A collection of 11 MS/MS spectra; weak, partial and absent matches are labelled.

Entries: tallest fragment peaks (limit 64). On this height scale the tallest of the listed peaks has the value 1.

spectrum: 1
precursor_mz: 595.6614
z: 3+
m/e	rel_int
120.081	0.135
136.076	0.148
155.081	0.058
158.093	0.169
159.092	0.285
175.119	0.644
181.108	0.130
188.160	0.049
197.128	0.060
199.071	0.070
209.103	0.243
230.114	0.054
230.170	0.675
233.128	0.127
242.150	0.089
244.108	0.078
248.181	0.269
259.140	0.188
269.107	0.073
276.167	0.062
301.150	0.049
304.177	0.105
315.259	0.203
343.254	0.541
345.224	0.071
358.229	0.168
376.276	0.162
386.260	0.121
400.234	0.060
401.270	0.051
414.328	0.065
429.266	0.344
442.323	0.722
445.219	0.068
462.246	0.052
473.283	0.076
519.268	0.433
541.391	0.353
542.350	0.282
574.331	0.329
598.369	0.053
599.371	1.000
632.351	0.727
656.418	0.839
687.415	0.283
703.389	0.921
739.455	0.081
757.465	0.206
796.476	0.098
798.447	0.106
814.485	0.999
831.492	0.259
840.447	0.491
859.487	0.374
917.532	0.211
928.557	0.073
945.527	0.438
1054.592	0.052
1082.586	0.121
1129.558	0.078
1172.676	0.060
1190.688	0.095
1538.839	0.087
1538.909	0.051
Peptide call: [+229.1629]-LVVDTGMHALGWTR
Assignment confidence: 99%
Molecular formula: C77[13C]4H130N21[15N]O21S
Fragment assignments: 158.093 -> y1-NH3 | 159.092 -> Imm-W | 175.119 -> y1 | 181.108 -> internal HA-CO | 209.103 -> internal HA | 230.170 -> intact tag | 242.150 -> internal ALG | 244.108 -> internal GW | 259.140 -> y2-NH3 | 269.107 -> internal MH | 276.167 -> y2 | 315.259 -> a1 | 343.254 -> b1 | 414.328 -> a2 | 442.323 -> b2 | 445.219 -> y3-NH3 | 462.246 -> y3 | 519.268 -> y4 | 541.391 -> b3 | 632.351 -> y5 | 656.418 -> b4 | 703.389 -> y6 | 739.455 -> b5-H2O | 757.465 -> b5 | 796.476 -> b6-H2O | 814.485 -> b6 | 840.447 -> y7 | 917.532 -> a7 | 945.527 -> b7 | 1054.592 -> a8 | 1082.586 -> b8 | 1129.558 -> y10

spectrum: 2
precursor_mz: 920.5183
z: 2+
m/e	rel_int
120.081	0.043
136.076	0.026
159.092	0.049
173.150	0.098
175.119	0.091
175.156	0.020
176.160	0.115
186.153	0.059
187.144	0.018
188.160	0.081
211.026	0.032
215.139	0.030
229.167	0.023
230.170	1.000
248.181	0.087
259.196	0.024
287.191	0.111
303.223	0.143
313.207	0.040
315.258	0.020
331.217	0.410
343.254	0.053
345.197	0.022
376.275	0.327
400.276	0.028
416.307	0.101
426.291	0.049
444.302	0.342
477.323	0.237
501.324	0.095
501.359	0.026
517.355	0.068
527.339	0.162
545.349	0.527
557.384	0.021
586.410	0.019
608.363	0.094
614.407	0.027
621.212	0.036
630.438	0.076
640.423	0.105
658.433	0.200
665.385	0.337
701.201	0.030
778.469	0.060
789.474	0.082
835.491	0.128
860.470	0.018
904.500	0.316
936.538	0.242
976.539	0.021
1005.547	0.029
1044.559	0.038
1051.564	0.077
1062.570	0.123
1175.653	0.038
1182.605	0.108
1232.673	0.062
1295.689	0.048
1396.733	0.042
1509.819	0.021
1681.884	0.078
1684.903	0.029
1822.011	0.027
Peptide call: [+229.1629]-TLTIMDTGIGMTK[+229.1629]
Assignment confidence: 99%
Molecular formula: C74[13C]8H144N16[15N]2O24S2
Fragment assignments: 187.144 -> internal LT-CO | 215.139 -> internal LT | 230.170 -> intact tag | 303.223 -> a1 | 331.217 -> b1 | 376.275 -> y1 | 416.307 -> a2 | 426.291 -> b2-H2O | 444.302 -> b2 | 477.323 -> y2 | 517.355 -> a3 | 527.339 -> b3-H2O | 545.349 -> b3 | 608.363 -> y3 | 630.438 -> a4 | 640.423 -> b4-H2O | 658.433 -> b4 | 665.385 -> y4 | 778.469 -> y5 | 789.474 -> b5 | 835.491 -> y6 | 904.500 -> b6 | 936.538 -> y7 | 1005.547 -> b7 | 1044.559 -> b8-H2O | 1051.564 -> y8 | 1062.570 -> b8 | 1175.653 -> b9 | 1182.605 -> y9 | 1232.673 -> b10 | 1295.689 -> y10 | 1396.733 -> y11 | 1509.819 -> y12

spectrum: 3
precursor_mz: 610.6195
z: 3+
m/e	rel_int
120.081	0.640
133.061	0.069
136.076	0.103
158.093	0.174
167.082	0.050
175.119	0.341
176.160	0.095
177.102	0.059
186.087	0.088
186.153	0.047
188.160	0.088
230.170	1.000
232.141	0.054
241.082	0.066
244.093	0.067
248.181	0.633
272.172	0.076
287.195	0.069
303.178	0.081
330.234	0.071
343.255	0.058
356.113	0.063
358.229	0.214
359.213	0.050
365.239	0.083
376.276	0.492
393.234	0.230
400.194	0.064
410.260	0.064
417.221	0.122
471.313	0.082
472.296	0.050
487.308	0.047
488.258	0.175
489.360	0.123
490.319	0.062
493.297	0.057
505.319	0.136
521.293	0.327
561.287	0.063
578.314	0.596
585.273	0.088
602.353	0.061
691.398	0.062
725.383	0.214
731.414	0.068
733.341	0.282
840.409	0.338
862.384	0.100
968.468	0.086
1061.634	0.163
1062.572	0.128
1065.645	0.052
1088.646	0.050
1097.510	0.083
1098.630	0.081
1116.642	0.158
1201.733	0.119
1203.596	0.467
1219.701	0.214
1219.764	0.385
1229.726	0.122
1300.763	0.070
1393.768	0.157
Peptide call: [+229.1629]-YQGFDQEMNANAGR
Assignment confidence: 99%
Molecular formula: C74[13C]4H117N22[15N]O26S
Fragment assignments: 120.081 -> Imm-F | 136.076 -> Imm-Y | 158.093 -> y1-NH3 | 175.119 -> y1 | 186.087 -> internal QG | 230.170 -> intact tag | 232.141 -> y2 | 244.093 -> internal DQ | 303.178 -> y3 | 365.239 -> a1 | 393.234 -> b1 | 400.194 -> y4-NH3 | 417.221 -> y4 | 488.258 -> y5 | 493.297 -> a2 | 521.293 -> b2 | 561.287 -> b3-NH3 | 578.314 -> b3 | 585.273 -> y6-NH3 | 725.383 -> b4 | 733.341 -> y7 | 840.409 -> b5 | 862.384 -> y8 | 968.468 -> b6 | 1097.510 -> b7

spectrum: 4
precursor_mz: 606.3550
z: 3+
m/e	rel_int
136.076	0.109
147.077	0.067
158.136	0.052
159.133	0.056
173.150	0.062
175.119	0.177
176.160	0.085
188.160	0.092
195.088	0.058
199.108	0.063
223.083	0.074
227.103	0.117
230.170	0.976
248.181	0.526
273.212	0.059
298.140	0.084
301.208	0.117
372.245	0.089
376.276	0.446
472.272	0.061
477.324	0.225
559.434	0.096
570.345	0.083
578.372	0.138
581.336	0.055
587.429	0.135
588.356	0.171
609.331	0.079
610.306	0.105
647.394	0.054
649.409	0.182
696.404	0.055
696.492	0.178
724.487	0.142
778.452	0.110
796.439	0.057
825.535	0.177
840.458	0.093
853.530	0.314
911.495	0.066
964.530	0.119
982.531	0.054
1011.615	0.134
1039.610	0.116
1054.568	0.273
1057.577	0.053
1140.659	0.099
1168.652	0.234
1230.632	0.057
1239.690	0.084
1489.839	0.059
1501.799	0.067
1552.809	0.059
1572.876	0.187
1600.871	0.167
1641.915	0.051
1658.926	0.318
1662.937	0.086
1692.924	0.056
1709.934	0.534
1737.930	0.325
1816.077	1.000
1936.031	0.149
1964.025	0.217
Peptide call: [+229.1629]-K[+229.1629]HEWEATTK[+229.1629]
Assignment confidence: 99%
Molecular formula: C74[13C]12H136N17[15N]3O22
Fragment assignments: 230.170 -> intact tag | 376.276 -> y1 | 477.324 -> y2 | 559.434 -> a1 | 578.372 -> y3 | 587.429 -> b1 | 649.409 -> y4 | 696.492 -> a2 | 724.487 -> b2 | 778.452 -> y5 | 825.535 -> a3 | 853.530 -> b3 | 964.530 -> y6 | 1011.615 -> a4 | 1039.610 -> b4 | 1140.659 -> a5 | 1168.652 -> b5 | 1230.632 -> y8 | 1239.690 -> b6

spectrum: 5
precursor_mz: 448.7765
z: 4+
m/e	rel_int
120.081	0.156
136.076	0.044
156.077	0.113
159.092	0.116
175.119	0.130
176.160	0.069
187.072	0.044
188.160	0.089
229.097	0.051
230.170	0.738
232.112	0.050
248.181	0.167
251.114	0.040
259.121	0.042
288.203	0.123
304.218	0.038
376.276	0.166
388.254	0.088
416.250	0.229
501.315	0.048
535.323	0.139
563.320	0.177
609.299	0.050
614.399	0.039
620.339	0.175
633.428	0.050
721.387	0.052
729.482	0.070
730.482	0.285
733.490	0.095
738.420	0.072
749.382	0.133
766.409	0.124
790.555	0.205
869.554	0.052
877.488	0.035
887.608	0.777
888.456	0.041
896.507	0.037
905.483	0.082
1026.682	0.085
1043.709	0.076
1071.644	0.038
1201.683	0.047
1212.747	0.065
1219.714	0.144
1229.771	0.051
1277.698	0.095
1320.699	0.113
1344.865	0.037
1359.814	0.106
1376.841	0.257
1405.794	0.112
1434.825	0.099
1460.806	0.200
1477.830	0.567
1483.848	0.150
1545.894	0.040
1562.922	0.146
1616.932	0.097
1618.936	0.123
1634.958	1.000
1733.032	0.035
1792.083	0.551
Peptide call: [+229.1629]-WFGERPGK[+229.1629]K[+229.1629]
Assignment confidence: 99%
Molecular formula: C76[13C]12H137N18[15N]3O18
Fragment assignments: 120.081 -> Imm-F | 159.092 -> Imm-W | 230.170 -> intact tag | 376.276 -> y1 | 388.254 -> a1 | 416.250 -> b1 | 535.323 -> a2 | 563.320 -> b2 | 620.339 -> b3 | 721.387 -> a4 | 749.382 -> b4 | 790.555 -> y3 | 877.488 -> a5 | 887.608 -> y4 | 888.456 -> b5-NH3 | 905.483 -> b5 | 1026.682 -> y5-NH3 | 1043.709 -> y5 | 1212.747 -> y7-NH3 | 1229.771 -> y7 | 1359.814 -> y8-NH3 | 1376.841 -> y8 | 1792.083 -> prec

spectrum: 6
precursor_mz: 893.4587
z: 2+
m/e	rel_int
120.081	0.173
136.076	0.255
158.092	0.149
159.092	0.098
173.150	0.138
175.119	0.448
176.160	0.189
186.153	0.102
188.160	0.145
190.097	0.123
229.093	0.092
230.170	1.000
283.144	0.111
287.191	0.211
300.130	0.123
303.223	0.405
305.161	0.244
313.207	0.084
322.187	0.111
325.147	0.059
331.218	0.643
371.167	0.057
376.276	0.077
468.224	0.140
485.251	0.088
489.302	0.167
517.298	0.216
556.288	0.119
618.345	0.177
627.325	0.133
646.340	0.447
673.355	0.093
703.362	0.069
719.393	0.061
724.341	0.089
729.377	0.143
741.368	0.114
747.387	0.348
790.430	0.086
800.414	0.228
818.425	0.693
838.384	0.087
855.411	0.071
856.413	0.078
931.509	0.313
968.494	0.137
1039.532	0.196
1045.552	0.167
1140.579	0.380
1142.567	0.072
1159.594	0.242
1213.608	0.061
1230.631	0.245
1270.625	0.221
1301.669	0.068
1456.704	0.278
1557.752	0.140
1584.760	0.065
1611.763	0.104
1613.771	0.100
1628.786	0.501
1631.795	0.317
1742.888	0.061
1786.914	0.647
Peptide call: [+229.1629]-TWETAINNAAYFR
Assignment confidence: 99%
Molecular formula: C79[13C]4H121N20[15N]O23
Fragment assignments: 120.081 -> Imm-F | 136.076 -> Imm-Y | 158.092 -> y1-NH3 | 159.092 -> Imm-W | 175.119 -> y1 | 229.093 -> internal NN | 230.170 -> intact tag | 300.130 -> internal NNA | 303.223 -> a1 | 305.161 -> y2-NH3 | 322.187 -> y2 | 331.218 -> b1 | 371.167 -> internal NNAA | 468.224 -> y3-NH3 | 485.251 -> y3 | 489.302 -> a2 | 517.298 -> b2 | 556.288 -> y4 | 618.345 -> a3 | 627.325 -> y5 | 646.340 -> b3 | 719.393 -> a4 | 724.341 -> y6-NH3 | 729.377 -> b4-H2O | 741.368 -> y6 | 747.387 -> b4 | 790.430 -> a5 | 800.414 -> b5-H2O | 818.425 -> b5 | 838.384 -> y7-NH3 | 855.411 -> y7 | 856.413 -> y7 iso1 | 931.509 -> b6 | 968.494 -> y8 | 1039.532 -> y9 | 1045.552 -> b7 | 1140.579 -> y10 | 1142.567 -> b8-NH3 | 1159.594 -> b8 | 1213.608 -> b9-NH3 | 1230.631 -> b9 | 1301.669 -> b10

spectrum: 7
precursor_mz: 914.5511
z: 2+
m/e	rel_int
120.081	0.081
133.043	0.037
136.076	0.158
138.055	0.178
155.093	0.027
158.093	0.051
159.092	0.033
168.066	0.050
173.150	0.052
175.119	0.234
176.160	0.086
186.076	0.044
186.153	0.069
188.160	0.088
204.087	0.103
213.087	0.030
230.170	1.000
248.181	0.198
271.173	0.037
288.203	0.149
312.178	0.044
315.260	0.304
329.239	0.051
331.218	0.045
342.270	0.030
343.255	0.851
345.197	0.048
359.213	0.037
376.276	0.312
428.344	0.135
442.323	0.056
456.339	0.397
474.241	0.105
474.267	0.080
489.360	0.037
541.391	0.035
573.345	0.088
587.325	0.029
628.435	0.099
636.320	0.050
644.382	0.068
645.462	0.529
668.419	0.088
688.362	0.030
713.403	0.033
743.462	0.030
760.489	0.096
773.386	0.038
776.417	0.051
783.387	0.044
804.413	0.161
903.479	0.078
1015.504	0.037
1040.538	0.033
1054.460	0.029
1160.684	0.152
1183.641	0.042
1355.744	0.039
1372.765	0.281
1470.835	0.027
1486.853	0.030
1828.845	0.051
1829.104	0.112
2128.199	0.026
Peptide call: [+229.1629]-LIPDTIADDIRK[+229.1629]
Assignment confidence: 99%
Molecular formula: C76[13C]8H144N18[15N]2O24
Fragment assignments: 213.087 -> internal PD | 230.170 -> intact tag | 315.260 -> a1 | 343.255 -> b1 | 376.276 -> y1 | 428.344 -> a2 | 456.339 -> b2 | 628.435 -> y3-NH3 | 645.462 -> y3 | 668.419 -> b4 | 743.462 -> y4-NH3 | 760.489 -> y4 | 1160.684 -> y8 | 1183.641 -> b9 | 1355.744 -> y10-NH3 | 1372.765 -> y10

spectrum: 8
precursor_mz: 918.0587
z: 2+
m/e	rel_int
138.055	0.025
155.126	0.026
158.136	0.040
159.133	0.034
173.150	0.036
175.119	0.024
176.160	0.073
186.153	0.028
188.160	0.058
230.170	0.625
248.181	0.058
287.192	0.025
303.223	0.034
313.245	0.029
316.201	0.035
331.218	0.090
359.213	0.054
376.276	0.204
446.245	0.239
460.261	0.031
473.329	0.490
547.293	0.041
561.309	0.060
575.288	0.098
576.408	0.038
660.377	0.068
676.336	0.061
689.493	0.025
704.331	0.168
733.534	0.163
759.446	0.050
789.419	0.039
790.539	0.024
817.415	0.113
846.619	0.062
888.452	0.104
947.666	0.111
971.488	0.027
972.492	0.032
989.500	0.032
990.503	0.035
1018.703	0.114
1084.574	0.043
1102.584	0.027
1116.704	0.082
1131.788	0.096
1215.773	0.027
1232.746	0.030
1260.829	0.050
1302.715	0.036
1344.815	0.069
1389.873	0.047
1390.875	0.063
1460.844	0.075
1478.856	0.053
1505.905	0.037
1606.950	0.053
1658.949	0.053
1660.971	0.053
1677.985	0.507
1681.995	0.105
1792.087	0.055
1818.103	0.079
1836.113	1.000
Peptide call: [+229.1629]-ESLATEELK[+229.1629]K[+229.1629]
Assignment confidence: 70%
Other contenders: another sequence or form, probability 30%
Fragment assignments: 230.170 -> intact tag | 331.218 -> a1 | 359.213 -> b1 | 376.276 -> y1 | 446.245 -> b2 | 733.534 -> y2 | 846.619 -> y3 | 971.488 -> b7-H2O | 972.492 -> b7-H2O iso1 | 989.500 -> b7 | 990.503 -> b7 iso1 | 1084.574 -> b8-H2O | 1102.584 -> b8 | 1389.873 -> y8 | 1390.875 -> y8 iso1

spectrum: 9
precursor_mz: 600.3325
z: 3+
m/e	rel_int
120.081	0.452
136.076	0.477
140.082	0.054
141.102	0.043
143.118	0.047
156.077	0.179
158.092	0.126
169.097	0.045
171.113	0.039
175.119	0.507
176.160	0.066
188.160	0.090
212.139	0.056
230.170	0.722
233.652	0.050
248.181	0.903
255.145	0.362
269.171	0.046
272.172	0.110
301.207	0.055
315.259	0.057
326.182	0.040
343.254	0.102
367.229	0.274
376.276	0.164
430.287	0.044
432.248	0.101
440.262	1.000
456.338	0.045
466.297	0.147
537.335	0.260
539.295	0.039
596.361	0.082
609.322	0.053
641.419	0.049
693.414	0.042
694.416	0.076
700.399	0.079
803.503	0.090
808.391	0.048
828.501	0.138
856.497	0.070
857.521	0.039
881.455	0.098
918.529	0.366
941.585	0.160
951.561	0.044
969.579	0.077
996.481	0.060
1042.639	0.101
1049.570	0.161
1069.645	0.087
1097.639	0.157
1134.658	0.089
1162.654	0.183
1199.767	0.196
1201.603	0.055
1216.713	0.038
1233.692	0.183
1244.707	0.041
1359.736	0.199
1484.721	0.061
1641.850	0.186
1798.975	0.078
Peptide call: [+229.1629]-TK[+229.1629]DDMLAYLDR
Assignment confidence: 65%
Other contenders: another sequence or form, probability 35%
Fragment assignments: 136.076 -> Imm-Y | 158.092 -> y1-NH3 | 175.119 -> y1 | 230.170 -> intact tag | 803.503 -> b3 | 881.455 -> y7 | 918.529 -> b4 | 996.481 -> y8 | 1049.570 -> b5 | 1134.658 -> a6 | 1162.654 -> b6 | 1233.692 -> b7 | 1798.975 -> prec

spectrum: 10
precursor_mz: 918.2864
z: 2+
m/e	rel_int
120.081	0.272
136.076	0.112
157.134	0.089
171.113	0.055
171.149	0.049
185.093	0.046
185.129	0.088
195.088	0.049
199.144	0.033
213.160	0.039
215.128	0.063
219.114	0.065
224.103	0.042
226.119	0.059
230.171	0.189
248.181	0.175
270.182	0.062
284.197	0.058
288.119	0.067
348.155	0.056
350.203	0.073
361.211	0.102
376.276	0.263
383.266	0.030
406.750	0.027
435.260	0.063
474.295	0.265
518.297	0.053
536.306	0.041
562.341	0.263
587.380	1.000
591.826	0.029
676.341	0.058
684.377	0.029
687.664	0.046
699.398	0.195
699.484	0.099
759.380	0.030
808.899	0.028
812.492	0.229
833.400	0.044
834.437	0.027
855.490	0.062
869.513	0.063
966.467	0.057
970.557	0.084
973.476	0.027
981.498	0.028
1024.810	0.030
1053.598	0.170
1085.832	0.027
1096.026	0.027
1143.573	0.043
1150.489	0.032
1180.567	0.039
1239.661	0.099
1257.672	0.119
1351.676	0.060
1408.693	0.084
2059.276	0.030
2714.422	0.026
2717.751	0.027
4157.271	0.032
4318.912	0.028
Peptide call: no peptide assigned

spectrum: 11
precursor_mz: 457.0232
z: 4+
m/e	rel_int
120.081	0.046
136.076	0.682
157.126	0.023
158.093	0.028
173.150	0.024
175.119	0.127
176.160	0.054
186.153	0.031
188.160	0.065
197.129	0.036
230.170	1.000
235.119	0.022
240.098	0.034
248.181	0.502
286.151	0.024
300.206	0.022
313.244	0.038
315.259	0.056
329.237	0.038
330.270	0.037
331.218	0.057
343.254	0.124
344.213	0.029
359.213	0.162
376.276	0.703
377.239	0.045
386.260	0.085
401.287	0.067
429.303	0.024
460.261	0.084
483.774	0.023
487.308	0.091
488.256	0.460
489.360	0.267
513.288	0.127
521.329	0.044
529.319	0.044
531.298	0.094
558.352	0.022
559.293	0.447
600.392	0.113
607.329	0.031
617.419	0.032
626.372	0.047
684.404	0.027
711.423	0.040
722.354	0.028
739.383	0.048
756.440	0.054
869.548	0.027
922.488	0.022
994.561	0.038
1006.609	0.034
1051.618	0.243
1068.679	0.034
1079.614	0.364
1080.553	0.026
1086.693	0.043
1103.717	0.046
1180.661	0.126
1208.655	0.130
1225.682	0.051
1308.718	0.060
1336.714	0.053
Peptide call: [+229.1629]-EEAYK[+229.1629]EQIK[+229.1629]
Assignment confidence: 99%
Molecular formula: C74[13C]12H140N15[15N]3O24
Fragment assignments: 136.076 -> Imm-Y | 230.170 -> intact tag | 331.218 -> a1 | 359.213 -> b1 | 376.276 -> y1 | 460.261 -> a2 | 487.308 -> internal K[+229.1629]E | 488.256 -> b2 | 489.360 -> y2 | 521.329 -> internal YK[+229.1629] | 531.298 -> a3 | 559.293 -> b3 | 600.392 -> y3-NH3 | 617.419 -> y3 | 722.354 -> b4 | 1051.618 -> a5 | 1079.614 -> b5 | 1086.693 -> y5-NH3 | 1103.717 -> y5 | 1180.661 -> a6 | 1208.655 -> b6 | 1308.718 -> a7 | 1336.714 -> b7

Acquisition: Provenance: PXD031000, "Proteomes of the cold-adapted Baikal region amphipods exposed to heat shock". Recorded for this sample: organism: Eulimnogammarus cyaneus; material: whole body; mixed conditions: heat shock (24.6 °C, 24 h), control 6 °C before and after exposition, pooled reference. Peptides were produced with trypsin as the protease. Recorded on Q Exactive. Processing: isotope clusters collapsed and converted to charge 1; other peaks left as measured.